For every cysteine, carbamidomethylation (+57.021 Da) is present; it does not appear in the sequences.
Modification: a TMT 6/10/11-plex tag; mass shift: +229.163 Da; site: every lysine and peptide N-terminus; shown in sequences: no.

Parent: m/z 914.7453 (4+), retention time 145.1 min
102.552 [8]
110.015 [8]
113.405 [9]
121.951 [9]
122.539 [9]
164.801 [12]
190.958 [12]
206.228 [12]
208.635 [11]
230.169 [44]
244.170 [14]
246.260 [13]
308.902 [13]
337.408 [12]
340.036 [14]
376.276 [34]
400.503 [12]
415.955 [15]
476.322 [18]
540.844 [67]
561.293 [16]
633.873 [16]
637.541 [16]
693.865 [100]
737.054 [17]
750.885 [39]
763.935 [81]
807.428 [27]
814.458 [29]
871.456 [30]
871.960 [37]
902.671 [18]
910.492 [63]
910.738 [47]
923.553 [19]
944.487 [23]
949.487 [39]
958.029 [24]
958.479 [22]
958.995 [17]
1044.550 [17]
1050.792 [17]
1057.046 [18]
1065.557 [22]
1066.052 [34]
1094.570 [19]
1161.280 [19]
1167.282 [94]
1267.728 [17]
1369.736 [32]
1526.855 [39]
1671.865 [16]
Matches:
1. MEAVLRENVDNLQSSLTPYADEFKAK (0.90)
Modified residues: only the fixed ones
Elemental formula: C153[13C]12H266N37[15N]3O50S
Theoretical neutral mass: 3654.9536 Da
Precursor mass error: -0.4 ppm
Bonds covered: 12 of 25
Source protein: Apolipoprotein A-IV (APOA4, M3W955)
Species: Felis catus
Annotated peaks: intact tag (230.169) | y1 (376.276) | y4(2+) (476.322) | y5(2+) (540.844) | b3 (561.293) | y7(2+) (633.873) | b10(2+) (693.865) | b11(2+) (750.885) | y9(2+) (763.935) | b12(2+) (807.428) | y10(2+) (814.458) | b13(2+) (871.456) | b13(2+) iso1 (871.960) | precursor-NH3(4+) (910.492) | precursor-NH3(4+) iso1 (910.738) | b15-H2O(2+) (949.487) | y13(2+) (958.029) | b15(2+) (958.479) | b17-NH3(2+) (1057.046) | b17(2+) (1065.557) | b17(2+) iso1 (1066.052) | y9 (1526.855)

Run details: The sample was prepared from Felis catus. Sample conditions: material: kidney medulla. Protein cleavage by trypsin. What were the spectra measured on? Orbitrap Fusion Lumos.